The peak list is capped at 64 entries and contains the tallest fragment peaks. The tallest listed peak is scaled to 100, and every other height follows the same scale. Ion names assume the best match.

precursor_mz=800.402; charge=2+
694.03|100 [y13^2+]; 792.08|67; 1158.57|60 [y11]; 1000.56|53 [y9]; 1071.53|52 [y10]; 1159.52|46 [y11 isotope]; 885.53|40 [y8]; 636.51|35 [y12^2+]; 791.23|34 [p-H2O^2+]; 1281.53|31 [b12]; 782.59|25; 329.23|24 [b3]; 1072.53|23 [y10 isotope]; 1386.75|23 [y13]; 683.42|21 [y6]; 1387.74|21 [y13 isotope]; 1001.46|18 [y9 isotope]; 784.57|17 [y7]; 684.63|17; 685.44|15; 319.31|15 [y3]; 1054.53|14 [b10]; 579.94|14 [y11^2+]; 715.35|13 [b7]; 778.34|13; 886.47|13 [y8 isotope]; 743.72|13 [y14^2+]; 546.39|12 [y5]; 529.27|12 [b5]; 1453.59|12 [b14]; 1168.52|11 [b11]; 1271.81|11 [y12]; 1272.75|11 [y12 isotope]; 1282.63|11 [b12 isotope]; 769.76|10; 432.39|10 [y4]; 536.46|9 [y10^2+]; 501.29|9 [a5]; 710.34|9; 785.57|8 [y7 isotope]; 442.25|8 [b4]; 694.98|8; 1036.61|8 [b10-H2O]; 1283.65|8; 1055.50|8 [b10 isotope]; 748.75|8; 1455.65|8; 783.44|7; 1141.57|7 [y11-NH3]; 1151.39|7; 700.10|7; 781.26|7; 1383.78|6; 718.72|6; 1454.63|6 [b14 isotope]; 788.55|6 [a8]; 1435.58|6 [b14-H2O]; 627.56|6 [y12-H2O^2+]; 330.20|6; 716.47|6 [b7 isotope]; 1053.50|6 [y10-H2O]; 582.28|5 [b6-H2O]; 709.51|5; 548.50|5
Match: NVDLSADTTHNITAK 99%
Modifications: none | Formula: C66H110N20O26 | Intensity explained: 78% | Bond coverage: 13 of 14 | Precursor neutral mass: 1598.789 Da | Stretches of unproven order: T13-A14

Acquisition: The study's record names Bathymodiolus thermophilus and Bathymodiolus azoricus. Sample conditions: material: gill tissue. Digestion: trypsin. Fragment m/z values are accurate only to about 0.5.